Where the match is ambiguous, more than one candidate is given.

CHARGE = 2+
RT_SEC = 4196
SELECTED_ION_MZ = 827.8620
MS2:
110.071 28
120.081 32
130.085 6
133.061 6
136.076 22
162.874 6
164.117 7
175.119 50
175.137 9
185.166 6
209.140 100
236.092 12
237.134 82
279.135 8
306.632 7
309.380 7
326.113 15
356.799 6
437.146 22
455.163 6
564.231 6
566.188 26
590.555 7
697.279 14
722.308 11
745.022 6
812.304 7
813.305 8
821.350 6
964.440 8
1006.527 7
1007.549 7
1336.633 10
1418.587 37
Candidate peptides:
* HVPGASFFDIEEC(+47.98)R, probability 40%
Fragment assignments:
- 110.071: immonium H
- 120.081: immonium F
- 175.119: y1
- 209.140: a2
- 237.134: b2
- 326.113: y2
- 437.146: y3-H2O
- 455.163: y3
- 566.188: y4-H2O
- 697.279: y5
- 812.304: y6
- 1418.587: y12

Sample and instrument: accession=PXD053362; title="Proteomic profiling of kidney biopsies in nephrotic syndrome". Sample: Homo sapiens. Sample details: material: laser-microdissected kidney biopsy tissue (FFPE); clinical group: idiopathic nephrotic syndrome. Proteins were digested with trypsin. Instrument: Orbitrap Exploris 480 (fragmentation by HCD).